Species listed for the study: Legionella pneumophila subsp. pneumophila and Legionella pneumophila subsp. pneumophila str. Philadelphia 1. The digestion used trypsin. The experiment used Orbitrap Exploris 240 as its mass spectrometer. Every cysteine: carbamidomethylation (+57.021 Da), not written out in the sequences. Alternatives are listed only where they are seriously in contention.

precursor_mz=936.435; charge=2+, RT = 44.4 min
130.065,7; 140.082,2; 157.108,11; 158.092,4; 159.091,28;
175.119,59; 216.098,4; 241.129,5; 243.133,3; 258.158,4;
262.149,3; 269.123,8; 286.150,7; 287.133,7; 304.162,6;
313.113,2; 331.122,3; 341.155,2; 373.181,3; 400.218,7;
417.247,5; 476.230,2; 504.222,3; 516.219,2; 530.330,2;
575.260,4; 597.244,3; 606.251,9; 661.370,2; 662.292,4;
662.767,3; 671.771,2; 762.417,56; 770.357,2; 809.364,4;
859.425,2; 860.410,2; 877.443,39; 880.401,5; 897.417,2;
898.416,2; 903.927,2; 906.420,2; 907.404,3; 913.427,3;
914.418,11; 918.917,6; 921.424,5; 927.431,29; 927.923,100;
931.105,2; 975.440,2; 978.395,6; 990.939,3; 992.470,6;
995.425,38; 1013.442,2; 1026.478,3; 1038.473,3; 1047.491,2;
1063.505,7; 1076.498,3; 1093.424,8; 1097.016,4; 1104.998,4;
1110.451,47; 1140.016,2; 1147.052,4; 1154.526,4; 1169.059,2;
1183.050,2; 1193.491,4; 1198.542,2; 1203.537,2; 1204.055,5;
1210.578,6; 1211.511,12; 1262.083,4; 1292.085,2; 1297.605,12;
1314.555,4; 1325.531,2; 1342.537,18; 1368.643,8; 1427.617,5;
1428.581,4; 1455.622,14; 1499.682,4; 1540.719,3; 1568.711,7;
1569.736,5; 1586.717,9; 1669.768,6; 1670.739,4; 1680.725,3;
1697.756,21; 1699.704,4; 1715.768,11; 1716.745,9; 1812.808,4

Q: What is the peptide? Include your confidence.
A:
* RESMASFADDTMIIER, probability 0.99

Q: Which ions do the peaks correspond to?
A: 175.119 -> y1; 304.162 -> y2; 417.247 -> y3; 530.330 -> y4; 661.370 -> y5; 762.417 -> y6; 877.443 -> y7; 992.470 -> y8; 1063.505 -> y9; 1210.578 -> y10; 1297.605 -> y11; 1368.643 -> y12; 1499.682 -> y13; 1586.717 -> y14; 1715.768 -> y15; 286.150 -> b2; 373.181 -> b3; 504.222 -> b4; 575.260 -> b5; 662.292 -> b6; 809.364 -> b7; 880.401 -> b8; 995.425 -> b9; 1110.451 -> b10; 1211.511 -> b11; 606.251 -> b11^2; 1342.537 -> b12; 671.771 -> b12^2; 1455.622 -> b13; 1568.711 -> b14; 1697.756 -> b15; 157.108 -> y1-H2O; 158.092 -> y1-NH3; 287.133 -> y2-NH3; 400.218 -> y3-NH3; 859.425 -> y7-H2O; 860.410 -> y7-NH3; 975.440 -> y8-NH3; 269.123 -> b2-NH3; 978.395 -> b9-NH3; 1093.424 -> b10-NH3; 1193.491 -> b11-H2O; 597.244 -> b11-H2O^2; 662.767 -> b12-H2O^2; 1680.725 -> b15-NH3; 258.158 -> a2; 476.230 -> a4; 1540.719 -> a14; 927.431 -> precursor-H2O^2; 927.923 -> precursor-NH3^2; 243.133 -> int. IE

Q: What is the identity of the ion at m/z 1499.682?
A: m/z 1499.682 represents y13, namely the last 13 residues (MASFADDTMIIER), charge 1+.

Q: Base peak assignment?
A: Peak m/z 927.923 -> precursor-NH3^2: the whole peptide after loss of ammonia.